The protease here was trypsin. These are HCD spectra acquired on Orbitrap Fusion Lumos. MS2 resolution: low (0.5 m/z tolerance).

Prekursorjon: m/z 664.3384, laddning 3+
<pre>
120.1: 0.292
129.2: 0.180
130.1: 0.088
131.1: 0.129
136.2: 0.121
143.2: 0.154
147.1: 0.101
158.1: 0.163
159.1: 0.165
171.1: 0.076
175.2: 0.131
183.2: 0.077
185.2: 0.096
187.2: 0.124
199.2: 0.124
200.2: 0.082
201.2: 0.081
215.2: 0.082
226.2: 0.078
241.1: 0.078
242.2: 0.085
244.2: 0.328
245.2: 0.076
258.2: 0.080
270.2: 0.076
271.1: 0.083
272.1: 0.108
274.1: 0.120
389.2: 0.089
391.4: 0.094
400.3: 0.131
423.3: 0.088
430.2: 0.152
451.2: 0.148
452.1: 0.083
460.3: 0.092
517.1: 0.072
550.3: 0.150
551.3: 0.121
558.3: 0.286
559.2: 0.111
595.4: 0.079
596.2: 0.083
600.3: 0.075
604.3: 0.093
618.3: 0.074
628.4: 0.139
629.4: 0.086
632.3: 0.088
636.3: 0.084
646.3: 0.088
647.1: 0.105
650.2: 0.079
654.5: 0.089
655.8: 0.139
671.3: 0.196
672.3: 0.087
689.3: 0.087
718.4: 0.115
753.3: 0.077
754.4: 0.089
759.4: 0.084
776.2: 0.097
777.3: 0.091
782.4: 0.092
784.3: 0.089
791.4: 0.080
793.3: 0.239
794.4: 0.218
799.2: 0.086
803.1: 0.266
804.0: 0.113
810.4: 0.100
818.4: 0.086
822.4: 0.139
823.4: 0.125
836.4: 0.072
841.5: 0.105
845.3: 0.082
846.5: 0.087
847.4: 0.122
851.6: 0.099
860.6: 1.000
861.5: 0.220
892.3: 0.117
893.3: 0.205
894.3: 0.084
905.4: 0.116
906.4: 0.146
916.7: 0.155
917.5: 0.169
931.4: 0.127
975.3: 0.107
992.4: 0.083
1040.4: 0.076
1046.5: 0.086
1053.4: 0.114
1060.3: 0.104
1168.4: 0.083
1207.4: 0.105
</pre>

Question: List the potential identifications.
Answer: {"[Carbamidomethyl]-TLDSWRDEFLIQASPR": "90%"}

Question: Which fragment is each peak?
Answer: y14^2 or b14^2 860.6 | a2 244.2 | immonium F 120.1 | y5 558.3 | y13^2 803.1 | y6 671.3 | y1-NH3 158.1 | y4 430.2 | y1 175.2 | b7 931.4 | y5 M+1 559.2 | y2 or b2 272.1 | b9^2 604.3 | y7 784.3 | a5 632.3 | y6 M+1 672.3 | y12^2 759.4 | b9-H2O^2 595.4

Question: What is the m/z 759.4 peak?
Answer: The annotation at m/z 759.4 is y12^2, which stands for the last 12 residues (WRDEFLIQASPR), charge 2+.

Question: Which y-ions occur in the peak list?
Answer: y1, y4, y5, y6, y7, y12 and y13.